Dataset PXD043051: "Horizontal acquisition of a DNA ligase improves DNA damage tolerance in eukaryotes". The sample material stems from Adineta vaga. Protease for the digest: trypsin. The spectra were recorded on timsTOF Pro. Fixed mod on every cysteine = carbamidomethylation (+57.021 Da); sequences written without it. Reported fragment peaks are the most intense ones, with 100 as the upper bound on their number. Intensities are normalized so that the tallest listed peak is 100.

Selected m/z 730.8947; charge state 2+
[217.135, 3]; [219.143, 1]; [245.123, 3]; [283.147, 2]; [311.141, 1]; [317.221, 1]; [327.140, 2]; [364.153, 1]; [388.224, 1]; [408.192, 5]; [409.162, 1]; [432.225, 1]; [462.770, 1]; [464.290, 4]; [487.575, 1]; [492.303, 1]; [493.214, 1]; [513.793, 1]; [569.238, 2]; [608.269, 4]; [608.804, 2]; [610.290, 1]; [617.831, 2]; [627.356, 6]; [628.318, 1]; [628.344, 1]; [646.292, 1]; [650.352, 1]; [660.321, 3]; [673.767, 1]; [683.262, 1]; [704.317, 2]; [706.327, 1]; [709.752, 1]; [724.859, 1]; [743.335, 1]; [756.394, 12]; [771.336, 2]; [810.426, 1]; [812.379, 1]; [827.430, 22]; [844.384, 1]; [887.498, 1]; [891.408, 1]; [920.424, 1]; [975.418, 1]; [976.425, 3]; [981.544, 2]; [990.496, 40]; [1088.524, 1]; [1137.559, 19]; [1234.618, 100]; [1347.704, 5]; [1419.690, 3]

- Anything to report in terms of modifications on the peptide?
  No, nothing to report.

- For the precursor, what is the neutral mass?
  Evaluating 2 × (m/z − 1.00728) gives 1459.775 Da.

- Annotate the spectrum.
  y3	317.221
y4	464.290
y5	627.356
y6	756.394
y7	827.430
y8	990.496
y9	1137.559
y10	1234.618
y11	1347.704
y10-H2O 2+	608.804
internal FY-CO	283.147
internal FY	311.141
internal YAE	364.153
internal PFY	408.192
internal PFYAE	608.269
internal PFYAEY	771.336

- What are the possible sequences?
  ILPFYAEYFGIK, 99%

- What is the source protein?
  Aminopeptidase (XAT740_LOCUS37899, A0A815R143, Adineta ricciae), residues 370 to 381 (shared; other genes: 14).

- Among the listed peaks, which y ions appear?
  y3, y4, y5, y6, y7, y8, y9, y10 and y11.

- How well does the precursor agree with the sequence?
  A theoretical m/z of 730.8948 puts the error at -0.2 ppm.